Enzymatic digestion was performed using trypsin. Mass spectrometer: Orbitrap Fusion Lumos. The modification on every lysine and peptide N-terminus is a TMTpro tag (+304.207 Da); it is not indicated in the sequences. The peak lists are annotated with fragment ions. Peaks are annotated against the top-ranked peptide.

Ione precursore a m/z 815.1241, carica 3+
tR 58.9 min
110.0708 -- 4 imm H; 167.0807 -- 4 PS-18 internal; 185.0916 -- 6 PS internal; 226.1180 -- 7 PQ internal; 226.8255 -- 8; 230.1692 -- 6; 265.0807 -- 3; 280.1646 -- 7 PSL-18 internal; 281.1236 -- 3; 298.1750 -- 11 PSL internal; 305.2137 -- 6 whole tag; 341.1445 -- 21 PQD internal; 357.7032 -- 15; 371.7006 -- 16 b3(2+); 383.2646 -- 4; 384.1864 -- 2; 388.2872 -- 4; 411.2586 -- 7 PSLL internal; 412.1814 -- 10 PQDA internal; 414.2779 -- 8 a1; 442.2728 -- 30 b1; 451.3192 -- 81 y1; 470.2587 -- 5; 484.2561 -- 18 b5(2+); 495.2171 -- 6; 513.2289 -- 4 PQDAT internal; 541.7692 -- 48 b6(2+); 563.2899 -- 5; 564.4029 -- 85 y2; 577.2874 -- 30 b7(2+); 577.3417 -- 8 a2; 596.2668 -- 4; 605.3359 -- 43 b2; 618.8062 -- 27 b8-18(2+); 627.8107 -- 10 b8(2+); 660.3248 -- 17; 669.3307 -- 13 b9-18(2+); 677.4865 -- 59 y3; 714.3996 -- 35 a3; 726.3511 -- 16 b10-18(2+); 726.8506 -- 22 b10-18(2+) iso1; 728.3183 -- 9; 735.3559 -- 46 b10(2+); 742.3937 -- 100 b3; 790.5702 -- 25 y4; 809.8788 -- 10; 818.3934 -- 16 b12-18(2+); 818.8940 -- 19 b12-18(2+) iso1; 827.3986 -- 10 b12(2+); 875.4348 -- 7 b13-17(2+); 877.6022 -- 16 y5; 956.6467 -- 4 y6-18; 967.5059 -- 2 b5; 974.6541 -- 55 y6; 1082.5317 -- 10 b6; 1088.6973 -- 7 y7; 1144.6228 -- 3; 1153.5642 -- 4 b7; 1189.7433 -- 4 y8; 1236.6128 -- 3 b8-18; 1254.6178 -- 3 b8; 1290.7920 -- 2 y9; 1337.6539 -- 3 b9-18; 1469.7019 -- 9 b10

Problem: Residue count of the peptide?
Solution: Its length is 16 residues.

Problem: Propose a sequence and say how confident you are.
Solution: {"HYHPQDATTNPSLLLK": "99%"}